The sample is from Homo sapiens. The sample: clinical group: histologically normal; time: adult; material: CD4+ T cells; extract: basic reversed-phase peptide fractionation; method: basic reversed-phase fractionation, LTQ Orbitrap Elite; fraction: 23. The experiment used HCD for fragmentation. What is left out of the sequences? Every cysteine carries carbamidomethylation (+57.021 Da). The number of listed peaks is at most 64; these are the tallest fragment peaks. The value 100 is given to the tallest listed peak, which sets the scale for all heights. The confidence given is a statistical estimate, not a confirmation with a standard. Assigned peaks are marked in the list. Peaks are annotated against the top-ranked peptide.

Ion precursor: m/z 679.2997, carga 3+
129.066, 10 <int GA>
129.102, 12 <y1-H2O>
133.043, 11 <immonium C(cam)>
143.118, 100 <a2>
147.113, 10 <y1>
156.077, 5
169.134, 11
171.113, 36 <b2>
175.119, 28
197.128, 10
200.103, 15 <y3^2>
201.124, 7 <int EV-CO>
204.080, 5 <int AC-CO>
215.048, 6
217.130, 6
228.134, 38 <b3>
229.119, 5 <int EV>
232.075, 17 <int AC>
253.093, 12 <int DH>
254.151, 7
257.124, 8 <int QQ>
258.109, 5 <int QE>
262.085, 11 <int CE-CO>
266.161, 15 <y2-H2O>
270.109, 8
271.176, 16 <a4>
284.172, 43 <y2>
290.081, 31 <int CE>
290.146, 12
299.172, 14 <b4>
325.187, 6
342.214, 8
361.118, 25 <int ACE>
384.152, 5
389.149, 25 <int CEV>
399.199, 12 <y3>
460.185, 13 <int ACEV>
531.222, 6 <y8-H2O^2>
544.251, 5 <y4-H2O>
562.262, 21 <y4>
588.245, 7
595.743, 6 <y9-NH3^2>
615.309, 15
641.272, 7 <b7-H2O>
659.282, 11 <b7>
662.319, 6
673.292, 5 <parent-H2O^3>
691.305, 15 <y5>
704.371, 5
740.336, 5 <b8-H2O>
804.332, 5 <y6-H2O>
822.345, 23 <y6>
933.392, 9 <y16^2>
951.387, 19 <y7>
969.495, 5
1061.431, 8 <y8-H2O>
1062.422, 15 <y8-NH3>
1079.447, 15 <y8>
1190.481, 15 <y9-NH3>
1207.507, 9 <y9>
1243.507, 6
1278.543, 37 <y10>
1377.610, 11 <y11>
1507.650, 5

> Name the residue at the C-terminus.
Lysine, i.e. K.

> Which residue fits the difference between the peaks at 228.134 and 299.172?
That is a gap of 71.038, so it matches alanine (A) (residue mass 71.037).

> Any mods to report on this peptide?
Nope.

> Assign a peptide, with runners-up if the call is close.
- GLGAACEVAQQEMEYDHK (0.99)

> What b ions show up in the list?
b2, b3, b4 and b7.